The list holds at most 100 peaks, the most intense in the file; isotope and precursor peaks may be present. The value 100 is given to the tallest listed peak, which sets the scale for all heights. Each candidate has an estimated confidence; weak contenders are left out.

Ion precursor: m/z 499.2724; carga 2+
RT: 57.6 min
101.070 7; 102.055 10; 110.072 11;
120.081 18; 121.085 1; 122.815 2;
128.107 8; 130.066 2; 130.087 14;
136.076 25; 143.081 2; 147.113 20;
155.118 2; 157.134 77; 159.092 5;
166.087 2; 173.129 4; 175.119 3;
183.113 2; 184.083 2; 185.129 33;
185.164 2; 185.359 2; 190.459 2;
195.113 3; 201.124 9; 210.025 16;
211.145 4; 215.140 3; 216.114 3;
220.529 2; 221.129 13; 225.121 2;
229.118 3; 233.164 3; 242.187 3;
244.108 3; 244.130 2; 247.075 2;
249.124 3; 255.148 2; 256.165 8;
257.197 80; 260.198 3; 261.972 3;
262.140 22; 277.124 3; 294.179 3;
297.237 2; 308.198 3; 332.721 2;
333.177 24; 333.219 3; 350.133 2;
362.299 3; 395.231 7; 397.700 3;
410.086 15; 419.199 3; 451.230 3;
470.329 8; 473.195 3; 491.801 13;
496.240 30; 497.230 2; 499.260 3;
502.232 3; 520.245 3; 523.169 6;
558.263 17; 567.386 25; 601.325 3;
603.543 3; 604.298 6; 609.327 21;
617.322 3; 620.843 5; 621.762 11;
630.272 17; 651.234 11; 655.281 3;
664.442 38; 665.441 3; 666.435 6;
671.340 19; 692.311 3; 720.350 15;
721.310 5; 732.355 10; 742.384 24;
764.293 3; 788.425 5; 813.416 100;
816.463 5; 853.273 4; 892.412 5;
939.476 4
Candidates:
  ALAAIM[Dioxidation]TFK (90%)
Mass error: -1.2 ppm
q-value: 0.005
Protein match: Glutamate dehydrogenase (bb8, Q9VCN3)
Protein positions: 142-150
Observed mass: 996.530 Da
Order not fixed by the main ion series: A1-L2
Peak annotations: y_1 = 147.113; y_2 = 294.179; y_3 = 395.231; y_4 = 558.263; y_5 = 671.340; y_6 = 742.384; y_7 = 813.416; b_2 = 185.129; b_3 = 256.165; y_1-17 = 130.087; a_2 = 157.134; internal AAIM[Dioxidation] = 419.199; F immonium = 120.081; F immonium M+1 = 121.085

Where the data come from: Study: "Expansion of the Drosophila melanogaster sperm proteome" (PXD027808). The sample was obtained from Drosophila melanogaster. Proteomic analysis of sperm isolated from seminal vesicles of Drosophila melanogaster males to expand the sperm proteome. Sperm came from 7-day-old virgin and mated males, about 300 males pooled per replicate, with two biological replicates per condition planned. Recorded for this sample: strain: w1118; material: sperm from seminal vesicles; time: 7 days old; medium: cornmeal medium. Digestion protease: trypsin. MS/MS acquired on Q Exactive.